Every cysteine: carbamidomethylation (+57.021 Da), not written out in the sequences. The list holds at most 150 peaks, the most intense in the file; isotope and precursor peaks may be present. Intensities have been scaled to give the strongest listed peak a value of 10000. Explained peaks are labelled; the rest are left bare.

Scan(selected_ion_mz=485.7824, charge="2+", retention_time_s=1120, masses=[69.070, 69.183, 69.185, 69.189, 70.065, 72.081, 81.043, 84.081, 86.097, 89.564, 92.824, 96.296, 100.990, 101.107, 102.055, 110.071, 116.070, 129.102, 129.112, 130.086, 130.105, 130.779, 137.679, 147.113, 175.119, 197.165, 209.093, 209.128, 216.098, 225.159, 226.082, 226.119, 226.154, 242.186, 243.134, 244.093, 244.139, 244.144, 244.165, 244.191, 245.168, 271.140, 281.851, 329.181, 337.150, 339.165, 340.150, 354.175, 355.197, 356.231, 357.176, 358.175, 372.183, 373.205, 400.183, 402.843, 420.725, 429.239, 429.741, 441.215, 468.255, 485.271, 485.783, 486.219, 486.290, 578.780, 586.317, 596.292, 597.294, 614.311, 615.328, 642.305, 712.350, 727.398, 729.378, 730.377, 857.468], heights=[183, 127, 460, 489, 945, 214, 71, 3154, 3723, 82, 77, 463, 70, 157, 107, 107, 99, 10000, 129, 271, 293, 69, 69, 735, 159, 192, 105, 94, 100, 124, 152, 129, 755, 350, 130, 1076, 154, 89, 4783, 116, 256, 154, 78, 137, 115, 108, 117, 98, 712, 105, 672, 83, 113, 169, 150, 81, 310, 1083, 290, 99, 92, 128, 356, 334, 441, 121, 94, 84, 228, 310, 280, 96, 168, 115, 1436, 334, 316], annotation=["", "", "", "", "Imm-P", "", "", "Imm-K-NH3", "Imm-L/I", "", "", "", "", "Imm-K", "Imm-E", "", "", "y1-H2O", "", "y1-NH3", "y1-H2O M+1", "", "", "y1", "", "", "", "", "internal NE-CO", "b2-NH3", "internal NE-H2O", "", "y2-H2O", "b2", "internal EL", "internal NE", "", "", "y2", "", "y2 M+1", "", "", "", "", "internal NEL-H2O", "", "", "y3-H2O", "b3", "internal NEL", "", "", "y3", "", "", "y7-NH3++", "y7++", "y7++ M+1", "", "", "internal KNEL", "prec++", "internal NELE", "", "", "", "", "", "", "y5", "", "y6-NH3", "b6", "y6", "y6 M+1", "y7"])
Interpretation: IKNELEPK
Confidence in the match: 99%
Modified residues: none
Monoisotopic mass: 969.5495 Da
Precursor error: +0.8 ppm
Intensity explained: 84%
Bonds covered: 6 of 7
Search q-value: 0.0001
Organism: Escherichia coli

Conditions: The origin of the sample is Escherichia coli. Peptides were generated by digestion with trypsin. Instrument used: Q Exactive. Fragmentation used: HCD.